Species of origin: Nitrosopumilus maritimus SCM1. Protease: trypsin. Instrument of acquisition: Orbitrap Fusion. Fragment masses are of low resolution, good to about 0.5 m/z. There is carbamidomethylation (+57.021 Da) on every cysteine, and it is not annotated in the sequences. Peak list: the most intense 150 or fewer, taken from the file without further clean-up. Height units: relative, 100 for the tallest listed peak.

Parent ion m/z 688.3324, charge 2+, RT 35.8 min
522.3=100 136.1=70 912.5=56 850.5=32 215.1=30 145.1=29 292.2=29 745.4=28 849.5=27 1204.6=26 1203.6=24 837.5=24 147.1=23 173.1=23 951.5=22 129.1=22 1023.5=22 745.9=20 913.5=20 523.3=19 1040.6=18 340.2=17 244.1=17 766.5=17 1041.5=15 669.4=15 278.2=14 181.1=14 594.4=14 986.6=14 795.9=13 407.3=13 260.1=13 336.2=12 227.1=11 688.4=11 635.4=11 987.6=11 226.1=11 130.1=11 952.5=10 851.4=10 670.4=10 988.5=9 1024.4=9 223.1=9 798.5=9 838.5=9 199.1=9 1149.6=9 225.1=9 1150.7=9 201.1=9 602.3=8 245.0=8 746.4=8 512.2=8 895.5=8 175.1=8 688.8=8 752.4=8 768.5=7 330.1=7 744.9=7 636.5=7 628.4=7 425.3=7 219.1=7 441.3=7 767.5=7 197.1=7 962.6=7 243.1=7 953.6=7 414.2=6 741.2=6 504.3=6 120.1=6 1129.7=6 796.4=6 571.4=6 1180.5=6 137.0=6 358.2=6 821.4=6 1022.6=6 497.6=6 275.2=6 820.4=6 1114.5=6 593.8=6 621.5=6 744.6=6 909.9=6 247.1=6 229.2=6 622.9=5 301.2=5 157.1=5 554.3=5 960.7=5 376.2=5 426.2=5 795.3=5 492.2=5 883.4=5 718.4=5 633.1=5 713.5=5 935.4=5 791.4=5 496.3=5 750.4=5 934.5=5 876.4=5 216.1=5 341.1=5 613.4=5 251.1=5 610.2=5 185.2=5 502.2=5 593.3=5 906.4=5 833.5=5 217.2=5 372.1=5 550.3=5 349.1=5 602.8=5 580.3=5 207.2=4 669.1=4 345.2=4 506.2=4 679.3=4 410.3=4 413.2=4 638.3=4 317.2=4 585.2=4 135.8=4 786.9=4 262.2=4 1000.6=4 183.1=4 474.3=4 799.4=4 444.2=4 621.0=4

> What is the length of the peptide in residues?
11 residues.

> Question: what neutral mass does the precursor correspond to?
The m/z less the proton mass (1.00728), all multiplied by 2, is 1374.650 Da.

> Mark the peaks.
- 120.1: Imm-F
- 129.1: y1-18
- 136.1: Imm-Y
- 145.1: a2
- 147.1: y1
- 173.1: b2
- 260.1: y2
- 336.2: b3
- 407.3: y3
- 504.3: y4-18
- 522.3: y4
- 523.3: y4 13C
- 602.3: y9^2+
- 669.4: y5
- 798.5: y6
- 799.4: y6 13C
- 912.5: y7
- 913.5: y7 13C
- 951.5: b8-18
- 952.5: b8-18 13C
- 1022.6: y8-18
- 1023.5: y8-17
- 1024.4: y8-17 13C
- 1040.6: y8
- 1203.6: y9

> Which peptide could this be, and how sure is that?
TAYQNEFDFLK (99%)

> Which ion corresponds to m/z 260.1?
The identity of the m/z 260.1 peak is y2: the last 2 residues (LK), charge 1+.

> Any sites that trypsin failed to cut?
The peptide contains none.

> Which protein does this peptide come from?
Translation initiation factor 6 (eif6, A9A305), residues 74 to 84.

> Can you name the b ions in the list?
b2 and b3.